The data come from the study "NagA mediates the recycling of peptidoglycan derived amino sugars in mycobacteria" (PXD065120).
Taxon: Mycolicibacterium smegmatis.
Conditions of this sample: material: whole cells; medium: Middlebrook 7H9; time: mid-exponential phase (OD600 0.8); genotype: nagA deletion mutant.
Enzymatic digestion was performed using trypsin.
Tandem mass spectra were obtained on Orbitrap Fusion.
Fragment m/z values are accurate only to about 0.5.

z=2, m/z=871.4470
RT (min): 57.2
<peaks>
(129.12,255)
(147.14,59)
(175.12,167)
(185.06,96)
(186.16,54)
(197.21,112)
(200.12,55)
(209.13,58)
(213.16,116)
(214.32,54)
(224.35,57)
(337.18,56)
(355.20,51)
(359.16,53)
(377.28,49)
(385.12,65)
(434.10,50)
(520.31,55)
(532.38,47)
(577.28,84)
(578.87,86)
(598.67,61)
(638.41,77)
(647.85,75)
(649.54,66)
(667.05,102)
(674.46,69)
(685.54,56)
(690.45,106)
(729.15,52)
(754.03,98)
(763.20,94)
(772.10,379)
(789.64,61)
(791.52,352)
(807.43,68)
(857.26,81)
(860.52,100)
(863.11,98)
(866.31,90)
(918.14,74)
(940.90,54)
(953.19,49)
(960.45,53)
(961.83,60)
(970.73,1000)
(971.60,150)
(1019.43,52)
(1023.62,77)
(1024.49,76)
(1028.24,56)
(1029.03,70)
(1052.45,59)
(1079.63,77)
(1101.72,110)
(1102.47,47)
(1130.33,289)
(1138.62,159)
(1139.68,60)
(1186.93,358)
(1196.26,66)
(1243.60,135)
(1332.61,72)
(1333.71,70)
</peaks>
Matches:
- AGAPLGHDYAVISLSDR - 99%
PTMs: none
Calculated mass: 1740.8795 Da
Intensity explained: 30%
Bonds covered: 11 of 16
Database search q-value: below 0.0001
Taxon: Mycolicibacterium smegmatis
Neutral mass: 1740.879 Da
Peak assignments: 772.10 = y14^2, 129.12 = b2, 175.12 = y1, 1138.62 = y10, 690.45 = y6, 667.05 = y12^2, 860.52 = y8, 763.20 = y14-H2O^2, 577.28 = y5, 1023.62 = y9, 638.41 = y11^2, 1332.61 = y12, 1333.71 = y12 M+1, 807.43 = y15^2, 1139.68 = y10 M+1, 1052.45 = b11, 200.12 = b3, 359.16 = y3-H2O, 377.28 = y3